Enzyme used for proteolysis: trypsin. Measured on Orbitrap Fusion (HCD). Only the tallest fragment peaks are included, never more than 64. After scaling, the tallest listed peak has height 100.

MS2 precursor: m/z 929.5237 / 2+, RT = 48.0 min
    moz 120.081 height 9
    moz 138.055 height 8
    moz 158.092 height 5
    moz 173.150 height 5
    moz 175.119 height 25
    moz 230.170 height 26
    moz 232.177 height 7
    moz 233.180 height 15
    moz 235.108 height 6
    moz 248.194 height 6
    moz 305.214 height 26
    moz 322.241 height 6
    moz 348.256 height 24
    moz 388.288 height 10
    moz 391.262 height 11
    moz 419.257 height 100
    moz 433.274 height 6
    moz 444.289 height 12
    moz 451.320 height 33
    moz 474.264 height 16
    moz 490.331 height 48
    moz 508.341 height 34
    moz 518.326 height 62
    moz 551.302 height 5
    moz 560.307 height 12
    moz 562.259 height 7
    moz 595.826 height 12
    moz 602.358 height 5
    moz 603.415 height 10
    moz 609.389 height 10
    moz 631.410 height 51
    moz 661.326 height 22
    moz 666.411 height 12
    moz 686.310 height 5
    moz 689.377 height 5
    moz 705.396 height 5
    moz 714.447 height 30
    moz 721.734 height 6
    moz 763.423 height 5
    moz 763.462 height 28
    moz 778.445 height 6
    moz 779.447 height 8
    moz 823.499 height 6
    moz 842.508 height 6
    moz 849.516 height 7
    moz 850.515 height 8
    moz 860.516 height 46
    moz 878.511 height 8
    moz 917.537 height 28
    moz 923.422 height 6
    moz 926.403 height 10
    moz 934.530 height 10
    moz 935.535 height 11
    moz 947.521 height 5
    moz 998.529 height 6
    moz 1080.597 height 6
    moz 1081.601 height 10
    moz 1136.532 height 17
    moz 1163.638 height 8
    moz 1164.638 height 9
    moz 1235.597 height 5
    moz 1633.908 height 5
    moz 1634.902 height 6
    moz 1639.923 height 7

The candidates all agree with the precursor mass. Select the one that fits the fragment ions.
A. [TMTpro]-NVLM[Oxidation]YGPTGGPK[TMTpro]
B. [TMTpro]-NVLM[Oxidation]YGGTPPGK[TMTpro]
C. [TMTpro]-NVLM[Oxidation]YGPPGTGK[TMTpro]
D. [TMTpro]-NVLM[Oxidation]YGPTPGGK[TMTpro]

C. Ion matches (b and y): 10 for A, 10 for B, 13 for C and 11 for D.

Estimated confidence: 0.99
Assignments: 451.320 [y1]; 508.341 [y2]; 609.389 [y3]; 666.411 [y4]; 763.462 [y5]; 860.516 [y6]; 917.537 [y7]; 1080.597 [y8]; 419.257 [b1]; 518.326 [b2]; 631.410 [b3]; 778.445 [b4]; 998.529 [b6]; 842.508 [y6-18]; 1163.638 [y9-64]; 714.447 [b4-64]; 934.530 [b6-64]; 391.262 [a1]; 490.331 [a2]; 603.415 [a3]; 305.214 [whole tag]; 935.535 [b6-64 isotope]; 1164.638 [y9-64 isotope]